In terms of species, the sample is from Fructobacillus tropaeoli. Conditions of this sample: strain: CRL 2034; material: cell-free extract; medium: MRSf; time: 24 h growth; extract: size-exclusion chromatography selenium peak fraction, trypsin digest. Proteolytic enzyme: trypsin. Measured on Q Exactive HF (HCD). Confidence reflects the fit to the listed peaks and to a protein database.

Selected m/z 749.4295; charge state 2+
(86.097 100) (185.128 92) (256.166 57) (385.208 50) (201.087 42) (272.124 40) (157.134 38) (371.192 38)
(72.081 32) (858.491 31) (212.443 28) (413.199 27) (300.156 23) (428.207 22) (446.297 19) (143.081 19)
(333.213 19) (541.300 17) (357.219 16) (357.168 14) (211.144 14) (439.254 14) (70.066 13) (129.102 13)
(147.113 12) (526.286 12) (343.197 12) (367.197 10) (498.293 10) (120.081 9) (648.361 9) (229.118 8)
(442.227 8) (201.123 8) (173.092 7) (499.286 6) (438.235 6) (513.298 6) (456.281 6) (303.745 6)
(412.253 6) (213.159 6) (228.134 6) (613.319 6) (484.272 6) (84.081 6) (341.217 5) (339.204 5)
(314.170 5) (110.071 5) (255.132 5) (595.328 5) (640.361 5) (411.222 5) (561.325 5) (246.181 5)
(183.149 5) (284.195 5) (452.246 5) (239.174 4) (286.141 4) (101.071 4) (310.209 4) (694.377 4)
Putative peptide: IAAEVGVPLSDISVK (99%)
Modified residues: none | Matched intensity: 75% | Protein's organism: Fructobacillus tropaeoli | Precursor neutral mass: 1496.844 Da | Order not shown by the fragments: I1-A2, P8-L9
Marked peaks:
| m/z | ion |
|---|---|
| 70.066 | imm(P) |
| 72.081 | imm(V) |
| 84.081 | imm(K-NH3) |
| 86.097 | imm(L/I) |
| 129.102 | y1-H2O+ |
| 143.081 | AA internal |
| 147.113 | y1+ |
| 157.134 | a2+ |
| 173.092 | AE-CO internal |
| 183.149 | PL-CO internal |
| 185.128 | b2+ |
| 201.087 | AE internal |
| 201.123 | LS internal |
| 211.144 | PL internal |
| 229.118 | EV internal |
| 246.181 | y2+ |
| 256.166 | b3+ |
| 272.124 | AAE internal |
| 286.141 | EVG internal |
| 300.156 | AEV internal |
| 333.213 | y3+ |
| 367.197 | b4-H2O+ |
| 371.192 | AAEV internal |
| 385.208 | b4+ |
| 446.297 | y4+ |
| 456.281 | a5+ |
| 484.272 | b5+ |
| 499.286 | y10-NH3++ |
| 526.286 | PLSDI internal |
| 541.300 | b6+ |
| 561.325 | y5+ |
| 613.319 | PLSDIS internal |
| 640.361 | b7+ |
| 648.361 | y6+ |
| 858.491 | y8+ |